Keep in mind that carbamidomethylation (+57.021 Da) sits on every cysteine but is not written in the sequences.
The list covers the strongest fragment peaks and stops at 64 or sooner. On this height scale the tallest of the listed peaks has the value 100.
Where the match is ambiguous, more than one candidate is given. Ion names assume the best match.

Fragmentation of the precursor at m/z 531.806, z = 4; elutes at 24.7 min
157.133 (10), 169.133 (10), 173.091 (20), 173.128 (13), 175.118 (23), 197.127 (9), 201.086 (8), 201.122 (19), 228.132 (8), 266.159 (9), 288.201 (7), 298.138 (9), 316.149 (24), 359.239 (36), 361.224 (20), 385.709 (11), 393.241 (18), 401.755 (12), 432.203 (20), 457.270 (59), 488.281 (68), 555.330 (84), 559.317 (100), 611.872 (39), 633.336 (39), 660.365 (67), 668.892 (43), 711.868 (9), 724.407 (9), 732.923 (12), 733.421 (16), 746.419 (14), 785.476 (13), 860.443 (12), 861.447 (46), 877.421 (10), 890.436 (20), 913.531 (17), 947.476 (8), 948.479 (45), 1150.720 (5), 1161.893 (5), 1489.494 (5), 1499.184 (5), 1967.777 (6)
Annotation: 175.118 (y1 +R); 288.201 (y2 +I); 359.239 (y3 +A); 488.281 (y4 +E); 559.317 (y5 +A); 660.365 (y6 +T); 266.159 (b2 +HK); 785.476 (b7); 393.241 (b7²⁺); 913.531 (b8 +Q); 457.270 (b8²⁺); 555.330 (b10²⁺ +PV); 611.872 (b11²⁺ +L); 668.892 (b12²⁺ +N); 732.923 (b13²⁺ +Q); 385.709 (y7-H2O²⁺); 724.407 (b13-NH3²⁺); 169.133 (PV-CO internal); 173.091 (TA internal); 197.127 (PV internal); 201.086 (AE internal); 228.132 (LN internal); 733.421 (b13²⁺ isotope)
Peptide candidates: {"HKVAVLHQPVLNQTAEAIR": "99%"}
Modifications: none; Calculated monoisotopic mass: 2123.1964 Da; Bond coverage: 12 of 18; Protein: 3-dehydroquinate synthase (aroB, I7G891); Measured neutral mass: 2123.195 Da; Residues whose order the peaks leave open: H1-K2, V3-H7, P9-V10

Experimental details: The sample material stems from Mycolicibacterium smegmatis. Sample conditions: material: cells; genotype: ApeB-FLAG; treatment: anhydrotetracycline induction; dose: 10 ng/mL anhydrotetracycline; time: stationary phase (24 h); medium: Middlebrook 7H9 with 0.2% glycerol and 0.05% Tween 80; extract: anti-FLAG immunoprecipitation eluate. Digestion was done with trypsin. Mass spectrometer: Orbitrap Fusion Lumos. Fragmentation method: HCD.